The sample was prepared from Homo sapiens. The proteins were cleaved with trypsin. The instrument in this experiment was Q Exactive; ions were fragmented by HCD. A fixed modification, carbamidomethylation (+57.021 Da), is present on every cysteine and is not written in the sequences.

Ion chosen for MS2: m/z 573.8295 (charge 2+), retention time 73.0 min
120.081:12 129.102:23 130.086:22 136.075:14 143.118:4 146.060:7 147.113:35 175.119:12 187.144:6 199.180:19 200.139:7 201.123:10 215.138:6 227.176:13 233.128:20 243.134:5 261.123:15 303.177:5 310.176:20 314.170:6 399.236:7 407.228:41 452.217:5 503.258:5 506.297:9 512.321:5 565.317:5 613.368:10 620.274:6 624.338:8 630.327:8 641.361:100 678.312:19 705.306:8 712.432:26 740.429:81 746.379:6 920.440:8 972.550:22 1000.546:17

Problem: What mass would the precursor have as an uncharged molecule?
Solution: 1145.644 Da, from (m/z − 1.00728) × 2.

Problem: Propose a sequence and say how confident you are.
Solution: RLEIEVPYK
How sure: secure, 99%

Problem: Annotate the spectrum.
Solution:
147.113  y1 +K
310.176  y2 +Y
407.228  y3 +P
506.297  y4 +V
399.236  b3 +RLE
512.321  b4 +I
641.361  b5 +E
740.429  b6 +V
1000.546  b8 +PY
129.102  y1-H2O
130.086  y1-NH3
624.338  b5-NH3
613.368  a5
712.432  a6
972.550  a8
565.317  precursor-NH3++
215.138  int(LE-CO)
233.128  int(PY-CO)
243.134  int(LE)
261.123  int(PY)
136.075  Y immonium

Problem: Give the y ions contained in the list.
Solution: y1, y2, y3 and y4.

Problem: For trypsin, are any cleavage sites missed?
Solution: Uncut after R1; total 1.

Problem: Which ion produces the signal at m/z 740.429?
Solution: m/z 740.429 represents b6, namely the first 6 residues (RLEIEV), charge 1+.